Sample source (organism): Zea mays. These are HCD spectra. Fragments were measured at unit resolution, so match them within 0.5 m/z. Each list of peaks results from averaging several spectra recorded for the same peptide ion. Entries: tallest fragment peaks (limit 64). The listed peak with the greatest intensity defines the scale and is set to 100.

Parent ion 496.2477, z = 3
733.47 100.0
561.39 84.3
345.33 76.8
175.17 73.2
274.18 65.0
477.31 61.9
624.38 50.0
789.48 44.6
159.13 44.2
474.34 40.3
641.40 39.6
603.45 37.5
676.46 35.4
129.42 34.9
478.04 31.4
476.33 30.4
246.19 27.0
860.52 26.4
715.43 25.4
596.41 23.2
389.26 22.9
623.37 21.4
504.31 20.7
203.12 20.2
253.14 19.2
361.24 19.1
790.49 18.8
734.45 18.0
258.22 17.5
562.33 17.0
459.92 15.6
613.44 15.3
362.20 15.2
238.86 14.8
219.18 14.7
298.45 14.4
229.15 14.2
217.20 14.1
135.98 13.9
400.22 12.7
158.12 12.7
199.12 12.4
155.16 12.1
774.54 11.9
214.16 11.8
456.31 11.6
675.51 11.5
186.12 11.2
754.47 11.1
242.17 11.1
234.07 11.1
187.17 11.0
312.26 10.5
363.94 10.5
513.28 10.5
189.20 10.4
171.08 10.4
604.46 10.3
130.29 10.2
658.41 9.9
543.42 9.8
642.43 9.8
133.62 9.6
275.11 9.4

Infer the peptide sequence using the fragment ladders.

The precursor at m/z 496.2477, charge 3+, has a neutral mass of 1485.721 Da.

y ladder, starting at 19.018 for water plus a proton, read from the C-terminus:
y1 175.17: +156.15 = R
y2 246.19: +71.02 = A
y3 345.33: +99.14 = V
y4 474.34: +129.01 = E
y5 561.39: +87.05 = S
y6 676.46: +115.07 = D
y7 733.47: +57.01 = G
From the last y ion to the whole peptide (MH+): 753.26 = a gap, not read here

b ladder from the N-terminus, baseline proton = 1.007:
b2 242.17: +241.16 = possibly K/Q + L/I (order not shown)
b(n) 641.40: +399.23 = a gap, not read here
b(n) 754.47: +113.07 = L/I

What the steps support is (241.16 Da)(399.23 Da)LGDSEVAR; they leave the rest open. Any L could be I.

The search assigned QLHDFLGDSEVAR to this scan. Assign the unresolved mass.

241.16 Da is QL, whose residues add up to 241.143.
399.23 Da is HDF, whose residues add up to 399.154.
Calculated mass 1485.721 Da; observed 1485.721 Da.

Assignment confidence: 0.99
Fragment assignments:
* 175.17 = y1
* 246.19 = y2
* 345.33 = y3
* 474.34 = y4
* 561.39 = y5
* 676.46 = y6
* 733.47 = y7
* 242.17 = b2
* 641.40 = b5
* 754.47 = b6
* 456.31 = y4-H2O
* 543.42 = y5-H2O
* 361.24 = b3-H2O
* 476.33 = b4-H2O
* 477.31 = b4-NH3
* 624.38 = b5-NH3
* 623.37 = y11²⁺ or b5-H2O
* 562.33 = y5 iso1
* 642.43 = b5 iso1
* 734.45 = y7 iso1